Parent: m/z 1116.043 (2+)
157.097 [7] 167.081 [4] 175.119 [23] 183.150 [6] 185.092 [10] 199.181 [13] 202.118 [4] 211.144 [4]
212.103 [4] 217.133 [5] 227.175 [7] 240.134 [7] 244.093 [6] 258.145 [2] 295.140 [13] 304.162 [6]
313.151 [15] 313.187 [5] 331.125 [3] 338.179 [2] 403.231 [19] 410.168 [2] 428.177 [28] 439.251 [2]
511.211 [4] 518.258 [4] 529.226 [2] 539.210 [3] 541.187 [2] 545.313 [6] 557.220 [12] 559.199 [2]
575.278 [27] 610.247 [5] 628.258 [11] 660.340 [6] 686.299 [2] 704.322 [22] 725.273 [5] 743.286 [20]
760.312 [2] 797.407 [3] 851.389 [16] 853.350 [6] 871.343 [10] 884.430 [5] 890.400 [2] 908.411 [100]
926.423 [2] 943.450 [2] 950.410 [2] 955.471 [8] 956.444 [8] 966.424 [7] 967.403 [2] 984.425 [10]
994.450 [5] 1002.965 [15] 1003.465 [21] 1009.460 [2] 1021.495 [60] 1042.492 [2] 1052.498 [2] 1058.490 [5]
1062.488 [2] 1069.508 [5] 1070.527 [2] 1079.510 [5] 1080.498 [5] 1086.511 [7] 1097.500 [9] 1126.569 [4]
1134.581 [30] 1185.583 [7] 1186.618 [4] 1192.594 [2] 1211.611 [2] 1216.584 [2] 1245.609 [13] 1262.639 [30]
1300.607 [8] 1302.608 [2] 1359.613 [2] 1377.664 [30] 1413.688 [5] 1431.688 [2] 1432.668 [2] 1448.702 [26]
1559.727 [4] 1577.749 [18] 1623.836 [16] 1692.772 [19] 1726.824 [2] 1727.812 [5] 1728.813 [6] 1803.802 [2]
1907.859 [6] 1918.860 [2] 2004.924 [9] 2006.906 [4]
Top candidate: LLPSQDEADQLLGFEGDVER
Chance of being right: 0.99
Explained intensity: 71% | Bond coverage: 17 of 19 | Organism: Dreissena polymorpha | Neutral mass: 2230.071 Da | Residues whose order the peaks leave open: S4-Q5
Fragment annotation: 157.097 internal PS-CO, 167.081 internal PS-H2O, 175.119 y1+, 183.150 internal LP-CO, 185.092 internal PS, 199.181 a2+, 211.144 internal LP, 227.175 b2+, 244.093 internal QD, 295.140 internal PSQ-H2O, 304.162 y2+, 313.151 internal PSQ, 331.125 internal SQD, 403.231 y3+, 428.177 internal PSQD, 518.258 y4+, 557.220 internal PSQDE, 575.278 y5+, 628.258 internal PSQDEA, 704.322 y6+, 851.389 y7+, 890.400 y8-H2O+, 908.411 y8+, 994.450 y18-NH3++, 1002.965 y18++, 1003.465 y18++ 13C, 1021.495 y9+, 1079.510 b10-H2O+, 1134.581 y10+, 1192.594 b11-H2O+, 1245.609 y11-NH3+, 1262.639 y11+, 1377.664 y12+, 1431.688 y13-NH3+, 1448.702 y13+, 1559.727 y14-H2O+, 1577.749 y14+, 1692.772 y15+, 1803.802 y16-NH3+, 1907.859 y17+, 2004.924 y18+

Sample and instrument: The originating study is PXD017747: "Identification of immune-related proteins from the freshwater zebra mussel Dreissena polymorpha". The sample material stems from Dreissena polymorpha. Cleaved with trypsin. Tandem mass spectra were obtained on Q Exactive HF.